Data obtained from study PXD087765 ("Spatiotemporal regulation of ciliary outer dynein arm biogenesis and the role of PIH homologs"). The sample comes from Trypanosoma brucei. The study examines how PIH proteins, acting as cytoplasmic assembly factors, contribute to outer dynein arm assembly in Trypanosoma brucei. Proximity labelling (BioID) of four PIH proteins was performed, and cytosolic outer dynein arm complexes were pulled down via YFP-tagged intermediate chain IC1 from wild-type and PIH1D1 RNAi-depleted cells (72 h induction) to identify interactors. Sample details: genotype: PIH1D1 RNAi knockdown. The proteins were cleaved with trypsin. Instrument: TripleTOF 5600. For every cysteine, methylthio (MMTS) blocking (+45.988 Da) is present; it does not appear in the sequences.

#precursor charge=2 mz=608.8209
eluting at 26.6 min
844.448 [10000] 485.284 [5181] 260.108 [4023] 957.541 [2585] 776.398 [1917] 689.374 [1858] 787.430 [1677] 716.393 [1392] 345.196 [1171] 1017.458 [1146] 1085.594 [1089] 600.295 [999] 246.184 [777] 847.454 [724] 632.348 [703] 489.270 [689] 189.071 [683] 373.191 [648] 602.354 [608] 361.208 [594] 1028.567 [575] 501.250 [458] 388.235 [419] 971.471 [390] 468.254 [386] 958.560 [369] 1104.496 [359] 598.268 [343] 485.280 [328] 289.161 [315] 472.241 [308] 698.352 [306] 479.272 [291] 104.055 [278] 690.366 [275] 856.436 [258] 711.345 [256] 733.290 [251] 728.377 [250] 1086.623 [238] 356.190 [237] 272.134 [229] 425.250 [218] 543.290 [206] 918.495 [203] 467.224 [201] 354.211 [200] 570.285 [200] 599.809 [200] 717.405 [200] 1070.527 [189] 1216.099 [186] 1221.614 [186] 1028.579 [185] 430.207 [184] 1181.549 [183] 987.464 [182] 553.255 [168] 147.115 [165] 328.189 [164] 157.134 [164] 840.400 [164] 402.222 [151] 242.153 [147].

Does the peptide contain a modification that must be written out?
No, none.

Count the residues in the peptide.
A total of 12 residues.

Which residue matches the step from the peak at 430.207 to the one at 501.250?
The separation is 71.043, consistent with alanine (A) at residue mass 71.037.

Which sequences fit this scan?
{"MGALGANLQDVK": "secure, 99%"}

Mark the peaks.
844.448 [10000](y8+) 485.284 [5181](n/a) 260.108 [4023](b3+) 957.541 [2585](y9+) 776.398 [1917](n/a) 689.374 [1858](n/a) 787.430 [1677](y7+) 716.393 [1392](y6+) 345.196 [1171](a4+) 1017.458 [1146](n/a) 1085.594 [1089](y11+) 600.295 [999](n/a) 246.184 [777](y2+) 847.454 [724](n/a) 632.348 [703](n/a) 489.270 [689](y4+) 189.071 [683](b2+) 373.191 [648](b4+) 602.354 [608](y5+) 361.208 [594](y3+) 1028.567 [575](n/a) 501.250 [458](b6+) 388.235 [419](n/a) 971.471 [390](b10+) 468.254 [386](n/a) 958.560 [369](y9+ isotope) 1104.496 [359](n/a) 598.268 [343](b7-NH3+) 485.280 [328](n/a) 289.161 [315](n/a) 472.241 [308](y4-NH3+) 698.352 [306](n/a) 479.272 [291](y9++) 104.055 [278](imm. M) 690.366 [275](n/a) 856.436 [258](b9+) 711.345 [256](b8-NH3+) 733.290 [251](n/a) 728.377 [250](b8+) 1086.623 [238](n/a) 356.190 [237](int(NLQ)) 272.134 [229](n/a) 425.250 [218](n/a) 543.290 [206](y11++) 918.495 [203](n/a) 467.224 [201](n/a) 354.211 [200](n/a) 570.285 [200](n/a) 599.809 [200](prec-H2O++) 717.405 [200](y6+ isotope) 1070.527 [189](b11+) 1216.099 [186](n/a) 1221.614 [186](n/a) 1028.579 [185](y10+) 430.207 [184](b5+) 1181.549 [183](n/a) 987.464 [182](n/a) 553.255 [168](n/a) 147.115 [165](y1+) 328.189 [164](n/a) 157.134 [164](n/a) 840.400 [164](n/a) 402.222 [151](a5+) 242.153 [147](int(LQ)).

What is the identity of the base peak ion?
The identity of the m/z 844.448 peak is y8+: the last 8 residues (GANLQDVK), charge 1+.

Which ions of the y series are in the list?
y1, y2, y3, y4, y5, y6, y7, y8, y9, y10 and y11.

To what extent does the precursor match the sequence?
Theoretical m/z = 608.8214, thus error = -0.7 ppm.